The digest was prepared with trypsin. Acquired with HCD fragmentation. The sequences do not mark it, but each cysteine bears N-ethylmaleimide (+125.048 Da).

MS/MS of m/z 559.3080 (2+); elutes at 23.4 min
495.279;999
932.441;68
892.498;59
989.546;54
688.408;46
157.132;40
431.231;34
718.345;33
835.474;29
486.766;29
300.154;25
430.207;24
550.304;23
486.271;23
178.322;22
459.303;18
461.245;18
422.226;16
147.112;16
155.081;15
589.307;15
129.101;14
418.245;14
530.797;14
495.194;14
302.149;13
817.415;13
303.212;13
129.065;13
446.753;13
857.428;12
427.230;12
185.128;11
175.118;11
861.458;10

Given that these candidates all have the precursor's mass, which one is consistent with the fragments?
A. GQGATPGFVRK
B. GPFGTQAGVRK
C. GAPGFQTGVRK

C = GAPGFQTGVRK. Number of matched b and y ions: 3 for A, 6 for B and 13 for C.

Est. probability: 0.99
Peak labels:
m/z 129.065: b2
m/z 129.101: y1-H2O
m/z 147.112: y1
m/z 155.081: internal PG
m/z 302.149: internal PGF
m/z 303.212: y2
m/z 418.245: y7²⁺
m/z 430.207: b5
m/z 446.753: y8²⁺
m/z 459.303: y4
m/z 486.271: y9-H2O²⁺
m/z 486.766: y9-NH3²⁺
m/z 495.279: y9²⁺
m/z 530.797: y10²⁺
m/z 550.304: parent-H2O²⁺
m/z 688.408: y6
m/z 835.474: y7
m/z 892.498: y8
m/z 989.546: y9